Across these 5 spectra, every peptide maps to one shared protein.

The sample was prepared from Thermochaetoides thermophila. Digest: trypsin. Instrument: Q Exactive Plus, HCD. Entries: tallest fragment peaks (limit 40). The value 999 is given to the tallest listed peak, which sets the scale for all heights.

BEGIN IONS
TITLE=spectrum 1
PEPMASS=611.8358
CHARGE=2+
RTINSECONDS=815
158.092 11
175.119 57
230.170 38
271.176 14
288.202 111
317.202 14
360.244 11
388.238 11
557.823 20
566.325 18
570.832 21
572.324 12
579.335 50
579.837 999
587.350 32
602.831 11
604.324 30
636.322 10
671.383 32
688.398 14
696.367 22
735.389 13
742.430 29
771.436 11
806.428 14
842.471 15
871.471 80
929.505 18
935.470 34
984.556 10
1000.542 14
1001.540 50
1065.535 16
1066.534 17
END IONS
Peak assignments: y1 +R (175.119), y2 +L (288.202), y5 +VAE (587.350), y6 +T (688.398), b1 +[TMT6plex]-S (317.202), b2 +A (388.238), b4 +M[Oxidation]T (636.322), b5 +V (735.389), b6 +A (806.428), b7 +E (935.470), y1-NH3 (158.092), y2-NH3 (271.176), y7-CH4SO (771.436), y8-CH4SO (842.471), b4-CH4SO (572.324), b6-CH4SO (742.430), b7-CH4SO (871.471), b8-CH4SO (984.556), a2 (360.244), p-CH4SO++ (579.837), p-H2O++ (602.831), cleaved tag (230.170)
Leading candidate: [TMT6plex]-SAM[Oxidation]TVAELR [0.99]

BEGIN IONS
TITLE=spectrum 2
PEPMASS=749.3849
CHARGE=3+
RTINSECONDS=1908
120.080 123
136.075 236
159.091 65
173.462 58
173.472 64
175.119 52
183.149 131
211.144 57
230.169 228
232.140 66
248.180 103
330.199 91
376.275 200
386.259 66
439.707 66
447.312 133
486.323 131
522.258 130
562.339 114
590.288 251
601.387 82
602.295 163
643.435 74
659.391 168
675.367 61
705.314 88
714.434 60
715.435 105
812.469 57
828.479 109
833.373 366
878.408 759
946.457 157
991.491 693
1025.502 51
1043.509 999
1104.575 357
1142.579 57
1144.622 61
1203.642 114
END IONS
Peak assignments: y1 +R (175.119), y2 +G (232.140), y6 (590.288), y7 +D (705.314), y9 +GA (833.373), y10 +L (946.457), y11 +P (1043.509), y11++ (522.258), y12 +V (1142.579), b3 +[TMT6plex]-EQD (602.295), b5 +FE (878.408), b6 +L (991.491), b7 +L (1104.575), b8 +V (1203.642), y11-H2O (1025.502), internal-PL-CO (183.149), internal-PL (211.144), F immonium (120.080), cleaved tag (230.169)
Leading candidate: [TMT6plex]-EQDFELLVPLGADGTAEGR [0.99]

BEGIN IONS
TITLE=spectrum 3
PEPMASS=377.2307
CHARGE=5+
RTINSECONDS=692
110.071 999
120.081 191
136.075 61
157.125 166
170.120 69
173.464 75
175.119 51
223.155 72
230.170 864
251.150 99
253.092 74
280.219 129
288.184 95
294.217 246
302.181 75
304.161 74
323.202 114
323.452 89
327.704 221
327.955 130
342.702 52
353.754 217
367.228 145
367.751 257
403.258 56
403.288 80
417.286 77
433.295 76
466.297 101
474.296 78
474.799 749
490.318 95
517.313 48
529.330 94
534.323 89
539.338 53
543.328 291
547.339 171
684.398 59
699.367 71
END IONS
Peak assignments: y2 +NK[TMT6plex] (490.318), y3 +G (547.339), y4 +H (684.398), y4++ (342.702), b1++ +[TMT6plex]-K[TMT6plex] (294.217), b2++ +F (367.751), b3++ +V (417.286), b4++ +D (474.799), b5++ +H (543.328), y3-H2O (529.330), b5-H2O++ (534.323), internal-HL-CO (223.155), internal-HL (251.150), internal-DH (253.092), H immonium (110.071), F immonium (120.081), cleaved tag (230.170)
Leading candidate: [TMT6plex]-K[TMT6plex]FVDHLHGNK[TMT6plex] [0.99]

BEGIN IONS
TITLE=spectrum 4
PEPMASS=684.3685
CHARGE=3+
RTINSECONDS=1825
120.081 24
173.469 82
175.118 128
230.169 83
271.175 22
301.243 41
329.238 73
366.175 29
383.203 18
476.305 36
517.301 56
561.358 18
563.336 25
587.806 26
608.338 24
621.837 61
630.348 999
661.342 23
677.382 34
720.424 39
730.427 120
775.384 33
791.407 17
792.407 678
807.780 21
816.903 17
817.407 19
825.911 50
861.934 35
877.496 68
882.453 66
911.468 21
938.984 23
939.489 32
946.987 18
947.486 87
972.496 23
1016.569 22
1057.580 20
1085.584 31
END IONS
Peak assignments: y1 +R (175.118), y6 (730.427), y7 +F (877.496), y8++ +R (517.301), y10++ +PE (630.348), y14++ (861.934), b1 +[TMT6plex]-V (329.238), b2 +F (476.305), b3 +S (563.336), b4 +N (677.382), b5 +D (792.407), b8++ +PER (587.806), b9++ +F (661.342), b11++ +PM (775.384), b12++ +T (825.911), b13++ +L (882.453), b14++ +L (938.984), y2-NH3 (271.175), y8-NH3 (1016.569), y10-NH3++ (621.837), b12-H2O++ (816.903), a1 (301.243), internal-PER (383.203), F immonium (120.081), cleaved tag (230.169), b12-H2O++ isotope (817.407), b14++ isotope (939.489)
Leading candidate: [TMT6plex]-VFSNDPERFPMTLLR [0.99]

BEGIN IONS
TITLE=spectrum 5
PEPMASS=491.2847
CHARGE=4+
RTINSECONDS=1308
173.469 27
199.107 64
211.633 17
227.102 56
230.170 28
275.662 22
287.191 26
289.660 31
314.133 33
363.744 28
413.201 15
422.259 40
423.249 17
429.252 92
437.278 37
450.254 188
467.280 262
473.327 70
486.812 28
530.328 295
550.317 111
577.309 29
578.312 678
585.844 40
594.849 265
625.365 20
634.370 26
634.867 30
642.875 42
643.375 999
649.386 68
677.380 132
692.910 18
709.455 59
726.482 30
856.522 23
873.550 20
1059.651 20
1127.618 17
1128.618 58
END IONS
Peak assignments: y2 +PK[TMT6plex] (473.327), y4 +PR (726.482), y4++ (363.744), y5 +F (873.550), y5++ (437.278), y6++ +V (486.812), y7 +S (1059.651), y7++ (530.328), y8++ +E (594.849), y9++ +P (643.375), y9+++ (429.252), y10++ +V (692.910), b1 +[TMT6plex]-G (287.191), b2 +Y (450.254), b3 +Q (578.312), b4 +V (677.380), y4-NH3 (709.455), y5-NH3 (856.522), y8-H2O++ (585.844), y9-H2O++ (634.370), y9-NH3++ (634.867), a2 (422.259), a3 (550.317), a4 (649.386), internal-PE-CO (199.107), internal-PE (227.102), internal-PES (314.133), internal-VPES (413.201), cleaved tag (230.170)
Leading candidate: [TMT6plex]-GYQVPESVFPRPK[TMT6plex] [0.99]

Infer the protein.
Probable alpha/beta-glucosidase agdC (CTHT_0050770, G0SD45, Chaetomium thermophilum).

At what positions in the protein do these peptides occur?
GYQVPESVFPRPK (99-111), VFSNDPERFPMTLLR (330-344), KFVDHLHGNK (345-354), SAMTVAELR (819-827), EQDFELLVPLGADGTAEGR (828-846).

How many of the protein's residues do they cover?
66 of its 926 residues (7%).